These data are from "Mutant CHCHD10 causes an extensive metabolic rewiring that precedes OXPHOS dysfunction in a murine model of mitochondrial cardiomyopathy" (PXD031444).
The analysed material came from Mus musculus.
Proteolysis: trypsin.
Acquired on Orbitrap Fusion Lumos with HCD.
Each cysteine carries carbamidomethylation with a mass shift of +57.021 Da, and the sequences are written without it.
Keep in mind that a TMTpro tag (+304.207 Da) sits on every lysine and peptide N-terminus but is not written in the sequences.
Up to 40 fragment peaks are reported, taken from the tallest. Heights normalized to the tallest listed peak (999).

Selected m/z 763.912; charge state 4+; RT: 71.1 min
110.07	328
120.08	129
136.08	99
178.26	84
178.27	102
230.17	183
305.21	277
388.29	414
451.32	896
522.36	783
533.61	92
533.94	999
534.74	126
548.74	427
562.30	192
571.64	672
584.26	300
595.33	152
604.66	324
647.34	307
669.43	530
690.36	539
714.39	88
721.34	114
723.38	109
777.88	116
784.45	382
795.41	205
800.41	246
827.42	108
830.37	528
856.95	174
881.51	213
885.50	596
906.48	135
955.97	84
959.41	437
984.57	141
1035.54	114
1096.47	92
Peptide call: CSYDEHAKLVQEVTDFAK (99%)
Monoisotopic mass: 3051.6157 Da
Explained intensity: 82%
Bonds covered: 14 of 17
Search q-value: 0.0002
Source protein: Albumin (Alb, P07724)
Taxon: Mus musculus
Residues the ladder does not order: C1-D4
Labelled peaks: [(533.94, "b8+++"), (451.32, "y1+"), (522.36, "y2+"), (571.64, "b9+++"), (885.50, "y5+"), (690.36, "b12+++"), (669.43, "y3+"), (830.37, "b4+"), (959.41, "b5+"), (548.74, "b6++"), (784.45, "y4+"), (110.07, "imm. H"), (604.66, "b10+++"), (647.34, "b11+++"), (584.26, "b7++"), (305.21, "whole tag"), (800.41, "b8++"), (795.41, "b15+++"), (856.95, "b9++"), (984.57, "y6+"), (906.48, "b10++"), (120.08, "imm. F"), (723.38, "b13+++"), (136.08, "imm. Y"), (1096.47, "b6+")]